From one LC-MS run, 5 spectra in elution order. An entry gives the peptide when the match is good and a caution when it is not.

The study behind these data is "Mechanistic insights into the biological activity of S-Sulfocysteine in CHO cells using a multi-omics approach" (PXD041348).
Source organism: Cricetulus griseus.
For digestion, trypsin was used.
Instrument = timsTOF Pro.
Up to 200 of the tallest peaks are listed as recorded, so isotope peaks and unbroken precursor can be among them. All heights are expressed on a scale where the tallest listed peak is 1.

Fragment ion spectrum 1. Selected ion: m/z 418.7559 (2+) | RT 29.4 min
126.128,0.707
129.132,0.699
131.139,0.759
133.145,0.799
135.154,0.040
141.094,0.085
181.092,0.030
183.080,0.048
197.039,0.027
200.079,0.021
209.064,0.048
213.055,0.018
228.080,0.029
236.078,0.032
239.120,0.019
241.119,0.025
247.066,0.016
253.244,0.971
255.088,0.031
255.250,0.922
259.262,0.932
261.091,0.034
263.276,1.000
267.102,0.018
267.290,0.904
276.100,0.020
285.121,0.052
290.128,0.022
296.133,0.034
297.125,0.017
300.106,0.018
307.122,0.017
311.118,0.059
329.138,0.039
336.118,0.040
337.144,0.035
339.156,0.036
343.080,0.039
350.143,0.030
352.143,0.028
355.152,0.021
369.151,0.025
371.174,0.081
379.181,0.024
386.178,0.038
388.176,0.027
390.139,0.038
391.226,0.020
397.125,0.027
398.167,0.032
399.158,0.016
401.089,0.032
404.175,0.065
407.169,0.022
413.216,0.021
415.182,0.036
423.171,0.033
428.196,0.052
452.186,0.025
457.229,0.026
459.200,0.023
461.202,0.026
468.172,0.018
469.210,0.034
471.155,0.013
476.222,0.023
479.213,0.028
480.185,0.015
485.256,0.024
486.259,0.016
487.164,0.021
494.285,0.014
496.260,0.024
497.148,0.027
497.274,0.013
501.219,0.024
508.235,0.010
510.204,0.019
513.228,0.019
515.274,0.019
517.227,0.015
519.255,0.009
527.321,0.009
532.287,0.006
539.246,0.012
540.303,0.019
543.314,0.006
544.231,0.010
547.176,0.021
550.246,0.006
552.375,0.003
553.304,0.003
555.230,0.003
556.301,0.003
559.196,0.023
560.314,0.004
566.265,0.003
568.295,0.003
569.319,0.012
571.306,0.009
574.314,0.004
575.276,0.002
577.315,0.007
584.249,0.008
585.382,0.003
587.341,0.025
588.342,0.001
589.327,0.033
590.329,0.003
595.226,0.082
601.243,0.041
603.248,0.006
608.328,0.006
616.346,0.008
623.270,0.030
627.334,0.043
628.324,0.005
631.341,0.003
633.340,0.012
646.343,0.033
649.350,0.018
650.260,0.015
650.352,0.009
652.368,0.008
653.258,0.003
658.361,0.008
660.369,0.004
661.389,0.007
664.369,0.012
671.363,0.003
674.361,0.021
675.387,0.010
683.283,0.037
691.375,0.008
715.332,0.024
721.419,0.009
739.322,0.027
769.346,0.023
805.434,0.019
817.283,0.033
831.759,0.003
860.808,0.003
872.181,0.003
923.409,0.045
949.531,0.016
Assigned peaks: -
Peptide candidates: no reliable match

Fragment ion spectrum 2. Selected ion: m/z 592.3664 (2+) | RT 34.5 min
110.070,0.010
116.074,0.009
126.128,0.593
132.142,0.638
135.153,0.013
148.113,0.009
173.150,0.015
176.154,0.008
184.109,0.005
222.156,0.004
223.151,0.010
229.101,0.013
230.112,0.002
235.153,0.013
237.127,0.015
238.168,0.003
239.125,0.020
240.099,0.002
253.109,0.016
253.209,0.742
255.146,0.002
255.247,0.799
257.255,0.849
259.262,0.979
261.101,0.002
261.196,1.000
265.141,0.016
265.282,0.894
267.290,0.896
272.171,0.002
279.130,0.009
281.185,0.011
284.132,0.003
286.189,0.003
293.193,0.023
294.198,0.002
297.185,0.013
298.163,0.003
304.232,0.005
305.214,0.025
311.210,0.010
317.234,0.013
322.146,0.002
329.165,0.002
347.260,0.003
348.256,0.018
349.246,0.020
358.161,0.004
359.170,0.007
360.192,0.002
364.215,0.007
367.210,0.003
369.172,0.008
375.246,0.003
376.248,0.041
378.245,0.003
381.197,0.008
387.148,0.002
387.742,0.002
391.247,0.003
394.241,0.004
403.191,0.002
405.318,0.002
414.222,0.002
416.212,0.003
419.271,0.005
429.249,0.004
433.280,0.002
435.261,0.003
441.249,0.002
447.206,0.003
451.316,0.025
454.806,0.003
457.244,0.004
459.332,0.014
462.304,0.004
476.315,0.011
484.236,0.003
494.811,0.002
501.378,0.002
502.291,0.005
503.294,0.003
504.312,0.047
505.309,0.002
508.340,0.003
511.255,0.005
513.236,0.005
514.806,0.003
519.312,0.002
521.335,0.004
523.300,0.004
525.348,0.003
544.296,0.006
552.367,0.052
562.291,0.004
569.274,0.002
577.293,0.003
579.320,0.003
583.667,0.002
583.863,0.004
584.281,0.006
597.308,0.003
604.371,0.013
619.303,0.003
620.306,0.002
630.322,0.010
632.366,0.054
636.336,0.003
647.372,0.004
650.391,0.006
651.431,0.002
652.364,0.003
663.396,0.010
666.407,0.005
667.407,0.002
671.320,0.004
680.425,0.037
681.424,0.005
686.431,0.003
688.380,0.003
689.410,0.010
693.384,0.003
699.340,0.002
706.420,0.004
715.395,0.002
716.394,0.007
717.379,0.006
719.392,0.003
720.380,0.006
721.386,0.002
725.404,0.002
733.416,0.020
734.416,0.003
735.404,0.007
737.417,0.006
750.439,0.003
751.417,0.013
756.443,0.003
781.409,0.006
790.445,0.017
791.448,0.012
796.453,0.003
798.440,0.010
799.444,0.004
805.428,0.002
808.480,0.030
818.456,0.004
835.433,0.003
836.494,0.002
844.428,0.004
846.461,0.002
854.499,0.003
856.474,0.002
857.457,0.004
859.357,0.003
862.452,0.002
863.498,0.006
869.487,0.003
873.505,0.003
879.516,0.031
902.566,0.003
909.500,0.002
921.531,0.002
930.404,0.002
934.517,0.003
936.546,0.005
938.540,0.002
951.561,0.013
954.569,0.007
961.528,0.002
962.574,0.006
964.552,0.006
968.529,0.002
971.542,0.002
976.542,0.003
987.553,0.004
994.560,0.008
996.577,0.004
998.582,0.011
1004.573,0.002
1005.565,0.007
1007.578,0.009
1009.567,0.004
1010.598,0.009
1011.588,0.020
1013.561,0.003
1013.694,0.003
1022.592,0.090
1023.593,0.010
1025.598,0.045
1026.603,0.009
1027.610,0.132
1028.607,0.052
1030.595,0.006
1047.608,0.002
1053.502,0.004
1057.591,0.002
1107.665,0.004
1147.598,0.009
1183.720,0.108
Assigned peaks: -
Peptide candidates: no reliable match

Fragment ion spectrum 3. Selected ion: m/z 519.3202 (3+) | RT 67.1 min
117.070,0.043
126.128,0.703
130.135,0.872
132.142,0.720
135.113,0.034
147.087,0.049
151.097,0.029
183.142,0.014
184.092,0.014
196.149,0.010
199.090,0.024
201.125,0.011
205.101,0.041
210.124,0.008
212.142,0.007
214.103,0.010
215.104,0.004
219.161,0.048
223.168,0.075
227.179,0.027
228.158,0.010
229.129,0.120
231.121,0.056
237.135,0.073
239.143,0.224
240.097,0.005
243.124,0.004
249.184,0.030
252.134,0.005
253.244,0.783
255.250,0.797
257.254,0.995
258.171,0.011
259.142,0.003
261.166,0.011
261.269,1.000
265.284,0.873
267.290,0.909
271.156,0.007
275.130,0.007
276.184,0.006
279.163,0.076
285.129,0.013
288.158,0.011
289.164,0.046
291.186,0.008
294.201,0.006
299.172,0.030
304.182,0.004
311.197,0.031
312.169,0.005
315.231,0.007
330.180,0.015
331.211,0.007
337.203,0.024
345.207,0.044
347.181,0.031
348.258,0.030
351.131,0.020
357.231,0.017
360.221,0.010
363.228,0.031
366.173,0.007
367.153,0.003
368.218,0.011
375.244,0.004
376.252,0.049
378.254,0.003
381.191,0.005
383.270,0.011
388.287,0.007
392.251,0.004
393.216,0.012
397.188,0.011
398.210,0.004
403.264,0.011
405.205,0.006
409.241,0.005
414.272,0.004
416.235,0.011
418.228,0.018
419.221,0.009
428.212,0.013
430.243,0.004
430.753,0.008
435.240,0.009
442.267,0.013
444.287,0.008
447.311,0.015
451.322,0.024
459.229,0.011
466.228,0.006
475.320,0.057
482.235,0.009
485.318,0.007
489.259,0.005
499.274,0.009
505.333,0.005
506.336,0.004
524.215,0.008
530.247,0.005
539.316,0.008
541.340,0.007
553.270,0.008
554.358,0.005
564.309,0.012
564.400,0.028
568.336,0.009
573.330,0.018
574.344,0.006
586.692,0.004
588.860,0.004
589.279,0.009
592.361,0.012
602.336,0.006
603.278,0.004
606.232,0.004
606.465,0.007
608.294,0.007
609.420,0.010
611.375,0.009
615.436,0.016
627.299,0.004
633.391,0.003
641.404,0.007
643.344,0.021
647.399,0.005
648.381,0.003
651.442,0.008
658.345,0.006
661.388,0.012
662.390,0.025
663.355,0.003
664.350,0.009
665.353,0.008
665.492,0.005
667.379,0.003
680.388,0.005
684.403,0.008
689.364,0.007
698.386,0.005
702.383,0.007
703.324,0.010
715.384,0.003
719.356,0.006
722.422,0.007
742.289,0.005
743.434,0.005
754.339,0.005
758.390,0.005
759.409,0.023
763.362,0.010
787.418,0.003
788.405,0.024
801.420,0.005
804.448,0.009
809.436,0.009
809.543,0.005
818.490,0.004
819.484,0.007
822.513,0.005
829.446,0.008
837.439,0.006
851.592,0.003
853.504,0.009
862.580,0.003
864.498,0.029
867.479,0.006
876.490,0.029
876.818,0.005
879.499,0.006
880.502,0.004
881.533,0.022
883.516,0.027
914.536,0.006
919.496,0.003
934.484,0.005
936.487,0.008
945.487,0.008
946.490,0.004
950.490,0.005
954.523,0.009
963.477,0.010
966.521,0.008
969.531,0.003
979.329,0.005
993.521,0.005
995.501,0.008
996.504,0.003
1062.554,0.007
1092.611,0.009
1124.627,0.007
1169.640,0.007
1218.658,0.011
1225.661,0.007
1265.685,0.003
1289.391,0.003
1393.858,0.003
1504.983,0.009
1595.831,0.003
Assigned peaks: -
Peptide candidates: no reliable match

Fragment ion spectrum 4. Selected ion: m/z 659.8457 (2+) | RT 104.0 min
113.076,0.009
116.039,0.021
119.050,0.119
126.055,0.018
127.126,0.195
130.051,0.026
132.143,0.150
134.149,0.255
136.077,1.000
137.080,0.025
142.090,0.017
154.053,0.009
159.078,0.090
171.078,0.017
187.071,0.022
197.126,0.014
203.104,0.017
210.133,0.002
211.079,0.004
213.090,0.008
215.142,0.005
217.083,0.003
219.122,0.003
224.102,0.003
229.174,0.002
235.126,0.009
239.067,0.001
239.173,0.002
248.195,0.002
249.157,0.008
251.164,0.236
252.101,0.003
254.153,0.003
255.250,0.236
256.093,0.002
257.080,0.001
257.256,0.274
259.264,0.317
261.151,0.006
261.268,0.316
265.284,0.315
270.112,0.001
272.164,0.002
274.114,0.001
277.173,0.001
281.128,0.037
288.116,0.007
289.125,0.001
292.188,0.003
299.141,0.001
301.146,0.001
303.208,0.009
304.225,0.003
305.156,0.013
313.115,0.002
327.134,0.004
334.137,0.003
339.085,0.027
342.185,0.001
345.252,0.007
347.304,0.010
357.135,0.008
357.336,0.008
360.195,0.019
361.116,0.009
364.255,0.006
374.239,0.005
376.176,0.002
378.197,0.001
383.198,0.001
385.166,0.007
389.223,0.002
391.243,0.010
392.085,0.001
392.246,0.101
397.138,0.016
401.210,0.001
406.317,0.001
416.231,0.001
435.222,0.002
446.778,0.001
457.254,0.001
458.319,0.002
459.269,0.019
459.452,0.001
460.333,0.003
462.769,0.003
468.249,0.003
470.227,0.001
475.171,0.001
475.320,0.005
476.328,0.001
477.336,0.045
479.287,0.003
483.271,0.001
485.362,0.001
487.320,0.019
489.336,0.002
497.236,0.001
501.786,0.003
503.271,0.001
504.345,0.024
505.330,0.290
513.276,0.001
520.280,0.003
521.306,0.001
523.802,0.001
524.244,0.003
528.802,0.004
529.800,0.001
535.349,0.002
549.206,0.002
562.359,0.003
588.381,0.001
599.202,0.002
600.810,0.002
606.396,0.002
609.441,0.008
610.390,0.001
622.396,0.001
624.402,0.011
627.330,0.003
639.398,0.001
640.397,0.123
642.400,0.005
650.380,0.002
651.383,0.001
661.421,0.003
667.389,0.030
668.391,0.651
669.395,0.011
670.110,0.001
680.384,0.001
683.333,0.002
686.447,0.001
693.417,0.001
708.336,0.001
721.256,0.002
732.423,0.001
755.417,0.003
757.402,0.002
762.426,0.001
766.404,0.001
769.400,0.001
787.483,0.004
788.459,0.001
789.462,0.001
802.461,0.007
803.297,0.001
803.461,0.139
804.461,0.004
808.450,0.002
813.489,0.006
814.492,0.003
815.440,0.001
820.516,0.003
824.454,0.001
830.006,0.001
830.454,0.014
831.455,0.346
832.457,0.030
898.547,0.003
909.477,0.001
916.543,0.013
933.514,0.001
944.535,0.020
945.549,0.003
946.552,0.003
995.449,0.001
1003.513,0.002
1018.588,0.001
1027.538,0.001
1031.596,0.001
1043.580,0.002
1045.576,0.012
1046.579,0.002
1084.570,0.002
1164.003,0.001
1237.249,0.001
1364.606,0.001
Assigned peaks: -
Peptide candidates: none found

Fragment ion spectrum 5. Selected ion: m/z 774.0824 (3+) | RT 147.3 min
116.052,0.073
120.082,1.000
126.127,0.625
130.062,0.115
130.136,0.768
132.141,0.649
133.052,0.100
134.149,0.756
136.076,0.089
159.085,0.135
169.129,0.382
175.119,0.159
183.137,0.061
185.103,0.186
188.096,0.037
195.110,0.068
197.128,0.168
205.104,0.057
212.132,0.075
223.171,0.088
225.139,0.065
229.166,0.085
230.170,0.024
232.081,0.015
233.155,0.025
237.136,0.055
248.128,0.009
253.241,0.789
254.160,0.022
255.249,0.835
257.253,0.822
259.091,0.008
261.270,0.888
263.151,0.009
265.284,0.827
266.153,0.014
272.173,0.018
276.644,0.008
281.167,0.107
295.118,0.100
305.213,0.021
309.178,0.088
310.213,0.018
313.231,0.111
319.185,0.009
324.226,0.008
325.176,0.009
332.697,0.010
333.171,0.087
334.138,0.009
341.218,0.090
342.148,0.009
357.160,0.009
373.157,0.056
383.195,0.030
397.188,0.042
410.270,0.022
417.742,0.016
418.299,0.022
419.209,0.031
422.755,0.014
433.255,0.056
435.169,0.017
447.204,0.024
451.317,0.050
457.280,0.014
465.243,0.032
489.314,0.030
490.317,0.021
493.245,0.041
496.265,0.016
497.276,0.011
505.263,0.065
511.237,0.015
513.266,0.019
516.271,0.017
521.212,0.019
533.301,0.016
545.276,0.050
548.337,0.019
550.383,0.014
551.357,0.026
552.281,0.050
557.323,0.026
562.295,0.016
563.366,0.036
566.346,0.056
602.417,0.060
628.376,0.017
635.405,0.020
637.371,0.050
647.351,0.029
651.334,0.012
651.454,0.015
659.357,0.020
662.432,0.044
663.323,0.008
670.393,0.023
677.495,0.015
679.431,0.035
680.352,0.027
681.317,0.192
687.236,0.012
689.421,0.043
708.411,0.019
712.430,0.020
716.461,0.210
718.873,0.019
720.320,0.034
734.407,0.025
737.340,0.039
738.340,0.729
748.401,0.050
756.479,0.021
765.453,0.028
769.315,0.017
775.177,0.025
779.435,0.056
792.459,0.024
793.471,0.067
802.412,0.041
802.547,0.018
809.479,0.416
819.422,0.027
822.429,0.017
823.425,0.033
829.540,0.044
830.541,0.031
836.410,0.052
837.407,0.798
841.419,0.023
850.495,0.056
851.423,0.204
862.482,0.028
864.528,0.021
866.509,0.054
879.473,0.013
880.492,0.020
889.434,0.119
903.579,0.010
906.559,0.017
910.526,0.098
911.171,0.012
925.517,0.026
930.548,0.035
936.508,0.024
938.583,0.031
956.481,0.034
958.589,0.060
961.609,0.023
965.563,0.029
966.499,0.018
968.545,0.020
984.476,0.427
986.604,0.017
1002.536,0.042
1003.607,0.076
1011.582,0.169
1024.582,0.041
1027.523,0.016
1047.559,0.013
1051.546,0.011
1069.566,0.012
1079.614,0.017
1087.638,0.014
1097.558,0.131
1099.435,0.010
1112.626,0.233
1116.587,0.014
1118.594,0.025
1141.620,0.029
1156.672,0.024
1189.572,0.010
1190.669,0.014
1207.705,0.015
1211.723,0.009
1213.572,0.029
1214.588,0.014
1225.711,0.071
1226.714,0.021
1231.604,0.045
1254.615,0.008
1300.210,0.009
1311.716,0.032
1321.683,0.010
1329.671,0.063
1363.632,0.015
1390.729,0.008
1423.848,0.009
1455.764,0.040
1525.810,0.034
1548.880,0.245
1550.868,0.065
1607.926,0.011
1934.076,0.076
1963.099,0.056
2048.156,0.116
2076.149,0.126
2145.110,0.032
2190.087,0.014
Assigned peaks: 126.127 -> reporter, 130.136 -> reporter, 132.141 -> reporter, 134.149 -> reporter, 175.119 -> y1, 254.160 -> y2-H2O, 272.173 -> y2, 305.213 -> cleaved tag, 418.299 -> b1, 493.245 -> y9-NH3^2, 602.417 -> b3, 716.461 -> b4, 737.340 -> y13-H2O^2, 802.412 -> y7, 829.540 -> b5, 830.541 -> b5 M+1, 889.434 -> y8, 958.589 -> b6, 1002.536 -> y9, 1087.638 -> b7
Peptide candidates:
* (+304.21)-IALNLEEC(+57.02)ALSSVSQEPR	long shot, 30%